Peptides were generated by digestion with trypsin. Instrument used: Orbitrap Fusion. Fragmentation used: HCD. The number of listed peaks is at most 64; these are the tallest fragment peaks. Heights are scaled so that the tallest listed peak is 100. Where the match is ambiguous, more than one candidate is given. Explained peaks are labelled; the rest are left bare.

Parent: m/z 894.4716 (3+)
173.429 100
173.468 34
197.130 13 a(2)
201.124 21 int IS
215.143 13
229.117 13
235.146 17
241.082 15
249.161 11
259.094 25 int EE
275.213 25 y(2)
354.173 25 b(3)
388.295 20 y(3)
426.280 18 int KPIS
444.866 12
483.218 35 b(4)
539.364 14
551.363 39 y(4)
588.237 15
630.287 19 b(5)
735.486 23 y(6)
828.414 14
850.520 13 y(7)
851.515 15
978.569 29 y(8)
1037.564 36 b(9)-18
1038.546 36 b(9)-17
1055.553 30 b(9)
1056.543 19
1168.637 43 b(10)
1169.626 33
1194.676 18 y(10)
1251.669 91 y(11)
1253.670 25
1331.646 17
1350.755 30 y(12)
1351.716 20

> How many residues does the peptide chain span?
Number of residues: 23.

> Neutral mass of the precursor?
Evaluating 3 × (m/z − 1.00728) gives 2680.393 Da.

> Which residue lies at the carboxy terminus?
Lysine, written K.

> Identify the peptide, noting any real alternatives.
#1 (pyro)-QIEEFKPISIYVGSEQDAIYLKK	99%

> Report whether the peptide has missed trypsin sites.
After K22; 1 in total.

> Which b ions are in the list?
b3, b4, b5, b9 and b10.

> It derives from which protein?
1-deoxy-D-xylulose 5-phosphate reductoisomerase (dxr, Q8R622), residues 45 to 67.

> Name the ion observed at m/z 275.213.
The ion y(2) accounts for m/z 275.213: the last 2 residues (KK), charge 1+.